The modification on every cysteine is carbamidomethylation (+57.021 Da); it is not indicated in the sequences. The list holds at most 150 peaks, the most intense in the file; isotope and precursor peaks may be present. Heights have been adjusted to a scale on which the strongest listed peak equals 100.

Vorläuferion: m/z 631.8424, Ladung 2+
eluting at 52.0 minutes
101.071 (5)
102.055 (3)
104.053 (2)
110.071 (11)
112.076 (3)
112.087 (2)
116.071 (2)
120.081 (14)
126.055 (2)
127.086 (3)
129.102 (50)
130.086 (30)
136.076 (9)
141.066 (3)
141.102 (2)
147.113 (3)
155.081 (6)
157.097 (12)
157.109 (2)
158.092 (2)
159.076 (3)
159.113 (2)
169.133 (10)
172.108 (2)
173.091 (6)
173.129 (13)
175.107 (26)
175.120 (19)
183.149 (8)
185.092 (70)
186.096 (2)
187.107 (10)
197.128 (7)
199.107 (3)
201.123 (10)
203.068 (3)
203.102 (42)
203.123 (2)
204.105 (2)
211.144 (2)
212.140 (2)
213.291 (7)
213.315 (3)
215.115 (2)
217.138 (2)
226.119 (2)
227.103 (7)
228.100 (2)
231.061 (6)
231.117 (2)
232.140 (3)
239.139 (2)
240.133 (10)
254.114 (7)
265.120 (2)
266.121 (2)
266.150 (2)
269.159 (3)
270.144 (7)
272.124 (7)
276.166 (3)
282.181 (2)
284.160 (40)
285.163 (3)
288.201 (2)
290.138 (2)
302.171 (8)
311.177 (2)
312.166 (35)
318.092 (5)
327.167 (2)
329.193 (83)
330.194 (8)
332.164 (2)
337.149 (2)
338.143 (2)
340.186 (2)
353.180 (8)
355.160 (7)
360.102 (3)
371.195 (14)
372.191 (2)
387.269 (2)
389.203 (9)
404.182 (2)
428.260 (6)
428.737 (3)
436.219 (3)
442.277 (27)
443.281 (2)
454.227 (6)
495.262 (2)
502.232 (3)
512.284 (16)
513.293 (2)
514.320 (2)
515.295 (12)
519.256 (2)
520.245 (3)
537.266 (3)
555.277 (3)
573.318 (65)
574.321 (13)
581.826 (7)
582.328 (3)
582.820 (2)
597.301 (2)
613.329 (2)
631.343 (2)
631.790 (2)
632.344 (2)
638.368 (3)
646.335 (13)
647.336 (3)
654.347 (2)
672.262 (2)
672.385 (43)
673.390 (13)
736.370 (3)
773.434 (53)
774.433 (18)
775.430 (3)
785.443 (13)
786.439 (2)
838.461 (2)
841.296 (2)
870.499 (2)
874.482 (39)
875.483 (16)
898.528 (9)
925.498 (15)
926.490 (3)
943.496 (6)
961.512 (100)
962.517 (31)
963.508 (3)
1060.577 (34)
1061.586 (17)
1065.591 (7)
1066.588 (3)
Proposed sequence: TTVSTTVMIPGR [confident]
Precursor error: +0.2 ppm; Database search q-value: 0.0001; Source protein: Uncharacterized protein (DPMN_066041, A0A9D4BUP2); Organism: Dreissena polymorpha; Neutral mass: 1261.670 Da; Order taken from the database: none
Assignments: 961.51: y9 | 329.19: y3 | 185.09: b2-H2O | 573.32: y5 | 773.43: y7 | 672.39: y6 | 203.10: b2 | 284.16: b3-H2O | 874.48: y8 | 312.17: y3-NH3 | 1060.58: y10 | 962.52: y9+i | 442.28: y4 | 175.11: a2 | 175.12: y1 | 774.43: y7+i | 1061.59: y10+i | 875.48: y8+i | 371.20: b4-H2O | 173.13: internal TV-CO | 673.39: y6+i | 574.32: y5+i | 201.12: internal TV | 187.11: internal VS | 389.20: b4 | 330.19: y3+i | 302.17: b3 | 183.15: internal IP-CO | 155.08: internal PG | 943.50: y9-H2O | 232.14: y2 | 775.43: y7+2i | 127.09: internal PG-CO | 285.16: b3-H2O+i | 428.74: y8-H2O²⁺ | 186.10: b2-H2O+i | 159.11: internal VS-CO | 204.11: b2+i | 158.09: y1-NH3 | 112.09: imm R-NH3 | 443.28: y4+i | 332.16: internal TVM | 231.12: internal VM | 211.14: internal IP | 215.12: y2-NH3 | 157.11: y1-H2O | 104.05: imm M

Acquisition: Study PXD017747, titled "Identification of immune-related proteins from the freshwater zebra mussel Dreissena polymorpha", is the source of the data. Derived from Dreissena polymorpha. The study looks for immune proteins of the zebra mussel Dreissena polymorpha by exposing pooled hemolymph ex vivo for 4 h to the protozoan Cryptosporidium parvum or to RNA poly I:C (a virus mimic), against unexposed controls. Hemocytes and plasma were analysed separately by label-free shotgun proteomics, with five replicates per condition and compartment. The peptides result from digestion with trypsin. MS/MS acquired on Q Exactive HF.